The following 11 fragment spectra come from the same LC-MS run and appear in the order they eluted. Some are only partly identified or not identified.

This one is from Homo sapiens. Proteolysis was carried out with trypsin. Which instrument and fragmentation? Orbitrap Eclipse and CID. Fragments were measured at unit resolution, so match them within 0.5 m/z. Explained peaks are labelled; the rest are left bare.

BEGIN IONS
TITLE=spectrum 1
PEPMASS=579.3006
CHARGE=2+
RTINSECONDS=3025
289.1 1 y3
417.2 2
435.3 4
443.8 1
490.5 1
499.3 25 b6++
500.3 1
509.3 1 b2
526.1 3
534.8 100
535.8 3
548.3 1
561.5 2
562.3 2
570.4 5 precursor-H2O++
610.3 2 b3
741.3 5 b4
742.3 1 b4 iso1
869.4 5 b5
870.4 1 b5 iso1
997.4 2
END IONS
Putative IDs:
  [TMTpro]-GFTMQQAA, 90%

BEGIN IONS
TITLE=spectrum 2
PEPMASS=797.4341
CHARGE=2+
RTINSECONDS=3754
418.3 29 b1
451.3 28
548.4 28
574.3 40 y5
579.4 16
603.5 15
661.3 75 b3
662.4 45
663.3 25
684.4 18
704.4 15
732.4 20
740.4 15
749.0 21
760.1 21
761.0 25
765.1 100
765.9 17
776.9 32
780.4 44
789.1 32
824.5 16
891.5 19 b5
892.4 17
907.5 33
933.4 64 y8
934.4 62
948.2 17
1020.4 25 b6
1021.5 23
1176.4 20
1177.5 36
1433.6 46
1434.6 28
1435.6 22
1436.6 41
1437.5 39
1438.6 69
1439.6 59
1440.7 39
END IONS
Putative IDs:
  [TMTpro]-LQDMVEQGITR, 40%
  another sequence or form, 60%

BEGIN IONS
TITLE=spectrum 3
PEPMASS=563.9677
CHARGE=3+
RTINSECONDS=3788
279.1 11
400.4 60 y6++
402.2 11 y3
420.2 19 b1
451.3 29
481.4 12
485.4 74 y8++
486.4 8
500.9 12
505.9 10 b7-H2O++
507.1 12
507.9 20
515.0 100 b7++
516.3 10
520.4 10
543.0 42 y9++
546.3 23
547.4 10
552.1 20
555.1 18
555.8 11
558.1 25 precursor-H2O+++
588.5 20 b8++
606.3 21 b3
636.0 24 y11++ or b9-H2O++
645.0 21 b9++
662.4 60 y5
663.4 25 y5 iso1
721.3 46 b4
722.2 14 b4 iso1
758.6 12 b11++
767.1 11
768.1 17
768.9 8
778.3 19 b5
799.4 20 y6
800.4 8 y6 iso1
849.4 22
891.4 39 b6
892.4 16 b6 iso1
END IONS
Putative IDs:
  [TMTpro]-N[Deamidated]GEN[Deamidated]GIHFLLNR, 98%

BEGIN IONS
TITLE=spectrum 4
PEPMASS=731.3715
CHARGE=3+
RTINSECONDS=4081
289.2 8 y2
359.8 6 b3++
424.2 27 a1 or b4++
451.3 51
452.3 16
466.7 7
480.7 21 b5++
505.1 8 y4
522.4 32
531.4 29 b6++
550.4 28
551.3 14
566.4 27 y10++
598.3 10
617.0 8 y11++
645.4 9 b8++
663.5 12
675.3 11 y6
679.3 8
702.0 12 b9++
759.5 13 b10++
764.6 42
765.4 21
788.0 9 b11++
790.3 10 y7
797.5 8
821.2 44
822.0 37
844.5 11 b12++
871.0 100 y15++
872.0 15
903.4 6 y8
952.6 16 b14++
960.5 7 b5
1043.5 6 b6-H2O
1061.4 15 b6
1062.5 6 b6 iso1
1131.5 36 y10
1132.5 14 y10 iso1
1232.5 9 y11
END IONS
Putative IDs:
  [TMTpro]-FHEEITPMLDGITN[Deamidated]NR, 90%
  [TMTpro]-FHEEITPMLDGITNN[Deamidated]R, 5%
The doubt is over which residue is modified.

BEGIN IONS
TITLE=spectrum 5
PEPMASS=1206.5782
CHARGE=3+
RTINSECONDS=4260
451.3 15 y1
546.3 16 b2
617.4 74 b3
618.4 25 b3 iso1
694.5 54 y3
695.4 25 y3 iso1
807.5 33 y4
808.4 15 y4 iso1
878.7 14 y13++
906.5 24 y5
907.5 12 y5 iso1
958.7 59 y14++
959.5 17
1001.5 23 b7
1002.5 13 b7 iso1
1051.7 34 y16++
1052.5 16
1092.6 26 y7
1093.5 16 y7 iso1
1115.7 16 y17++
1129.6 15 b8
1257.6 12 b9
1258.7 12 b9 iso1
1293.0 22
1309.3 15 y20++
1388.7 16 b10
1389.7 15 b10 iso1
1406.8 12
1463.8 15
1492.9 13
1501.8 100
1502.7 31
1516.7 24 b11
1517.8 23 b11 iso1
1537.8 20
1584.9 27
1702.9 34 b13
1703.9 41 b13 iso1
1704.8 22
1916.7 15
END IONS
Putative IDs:
  [TMTpro]-QLAPGMVQQMQSVC[Carbamidomethyl]SDC[Carbamidomethyl]N[Deamidated]GEGEVINEK[TMTpro], 65%
  [TMTpro]-QLAPGMVQQMQSVC[Carbamidomethyl]SDC[Carbamidomethyl]NGEGEVIN[Deamidated]EK[TMTpro], 10%
  another sequence or form, 25%
The doubt is over which residue is modified.

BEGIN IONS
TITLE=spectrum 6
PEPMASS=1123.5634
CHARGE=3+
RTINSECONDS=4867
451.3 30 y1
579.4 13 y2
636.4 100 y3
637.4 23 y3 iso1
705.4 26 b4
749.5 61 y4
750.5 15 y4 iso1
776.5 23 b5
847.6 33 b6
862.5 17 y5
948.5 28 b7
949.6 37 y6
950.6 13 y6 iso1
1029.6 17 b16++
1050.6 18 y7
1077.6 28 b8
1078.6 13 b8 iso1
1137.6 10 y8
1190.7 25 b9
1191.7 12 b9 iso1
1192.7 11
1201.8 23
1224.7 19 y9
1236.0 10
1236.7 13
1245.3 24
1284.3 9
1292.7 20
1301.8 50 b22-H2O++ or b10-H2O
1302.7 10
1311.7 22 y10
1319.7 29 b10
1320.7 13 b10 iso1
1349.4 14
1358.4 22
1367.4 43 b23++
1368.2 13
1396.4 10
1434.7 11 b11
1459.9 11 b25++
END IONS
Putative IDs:
  [TMTpro]-VTSIAATELEDDDDDYSSSTSLLGQK[TMTpro], 99%

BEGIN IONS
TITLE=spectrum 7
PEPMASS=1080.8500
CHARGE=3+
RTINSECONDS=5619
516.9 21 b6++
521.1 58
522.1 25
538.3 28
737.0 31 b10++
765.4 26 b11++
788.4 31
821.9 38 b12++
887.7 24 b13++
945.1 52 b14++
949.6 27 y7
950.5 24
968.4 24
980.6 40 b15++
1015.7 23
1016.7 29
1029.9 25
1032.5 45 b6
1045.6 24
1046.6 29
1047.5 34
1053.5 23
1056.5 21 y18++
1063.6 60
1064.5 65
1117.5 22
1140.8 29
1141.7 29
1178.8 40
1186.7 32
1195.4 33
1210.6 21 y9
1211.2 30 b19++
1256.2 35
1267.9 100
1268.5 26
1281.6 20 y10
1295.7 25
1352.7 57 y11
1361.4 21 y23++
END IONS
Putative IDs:
  [TMTpro]-TLDC[Carbamidomethyl]THPVEDGIMDAANFEQFLQER, 99%

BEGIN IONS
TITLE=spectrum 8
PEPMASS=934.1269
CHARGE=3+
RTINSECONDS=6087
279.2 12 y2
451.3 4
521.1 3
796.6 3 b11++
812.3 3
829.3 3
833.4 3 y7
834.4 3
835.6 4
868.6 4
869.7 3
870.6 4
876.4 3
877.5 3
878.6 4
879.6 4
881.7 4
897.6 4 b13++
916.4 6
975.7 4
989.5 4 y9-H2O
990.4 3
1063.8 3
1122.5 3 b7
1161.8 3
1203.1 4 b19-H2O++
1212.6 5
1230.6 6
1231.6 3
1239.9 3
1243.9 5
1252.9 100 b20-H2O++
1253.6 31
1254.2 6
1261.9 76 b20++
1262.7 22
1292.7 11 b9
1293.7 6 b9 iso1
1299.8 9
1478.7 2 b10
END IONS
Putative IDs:
  [TMTpro]-VQADEQFGIWLDSSSPEQTVPY, 90%

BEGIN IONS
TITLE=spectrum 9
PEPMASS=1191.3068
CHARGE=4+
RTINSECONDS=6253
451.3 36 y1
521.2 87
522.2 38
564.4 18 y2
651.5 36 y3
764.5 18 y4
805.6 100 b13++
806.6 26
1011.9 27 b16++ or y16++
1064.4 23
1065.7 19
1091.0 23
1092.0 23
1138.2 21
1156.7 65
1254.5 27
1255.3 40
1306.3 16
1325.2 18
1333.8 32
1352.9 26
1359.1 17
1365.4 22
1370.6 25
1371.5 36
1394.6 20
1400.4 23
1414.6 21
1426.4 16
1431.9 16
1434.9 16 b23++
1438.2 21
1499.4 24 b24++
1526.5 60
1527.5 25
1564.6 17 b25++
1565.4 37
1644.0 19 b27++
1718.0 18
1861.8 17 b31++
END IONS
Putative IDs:
  [TMTpro]-SGSGSIDDDRDSLPEWC[Carbamidomethyl]LEDAEEEMGTFDSSGAFLSLK[TMTpro] via the M+1 peak, 90%

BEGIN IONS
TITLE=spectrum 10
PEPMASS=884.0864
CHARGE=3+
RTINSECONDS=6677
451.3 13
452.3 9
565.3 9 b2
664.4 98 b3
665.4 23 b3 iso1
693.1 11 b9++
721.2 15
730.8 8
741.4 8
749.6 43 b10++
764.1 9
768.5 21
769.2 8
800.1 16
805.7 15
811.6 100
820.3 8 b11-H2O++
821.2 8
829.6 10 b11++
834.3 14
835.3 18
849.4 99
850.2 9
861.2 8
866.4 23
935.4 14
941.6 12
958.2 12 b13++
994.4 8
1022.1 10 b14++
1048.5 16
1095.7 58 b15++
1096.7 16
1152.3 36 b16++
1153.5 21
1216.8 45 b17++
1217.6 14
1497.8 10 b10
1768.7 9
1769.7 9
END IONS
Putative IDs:
  [TMTpro]-FLVPDM[Oxidation]MDDIC[Carbamidomethyl]QEQFLELS, 30%
  [TMTpro]-FLVPDMM[Oxidation]DDIC[Carbamidomethyl]QEQFLELS, 25%
  another sequence or form, 45%
The doubt is over which residue is modified.

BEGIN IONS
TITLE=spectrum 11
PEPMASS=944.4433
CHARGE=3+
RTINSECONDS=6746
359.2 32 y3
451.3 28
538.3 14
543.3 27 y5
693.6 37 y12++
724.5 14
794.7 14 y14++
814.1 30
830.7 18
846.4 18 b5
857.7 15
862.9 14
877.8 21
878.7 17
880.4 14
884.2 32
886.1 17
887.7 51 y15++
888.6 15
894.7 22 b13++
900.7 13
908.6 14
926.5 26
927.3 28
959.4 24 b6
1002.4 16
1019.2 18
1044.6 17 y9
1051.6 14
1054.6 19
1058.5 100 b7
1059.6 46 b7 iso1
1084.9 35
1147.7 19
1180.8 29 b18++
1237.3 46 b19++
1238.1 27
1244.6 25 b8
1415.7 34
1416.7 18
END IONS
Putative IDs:
  [TMTpro]-GAFC[Trioxidation]DLVWSDPEDVDTWAISPR, 35%
  another sequence or form, 65%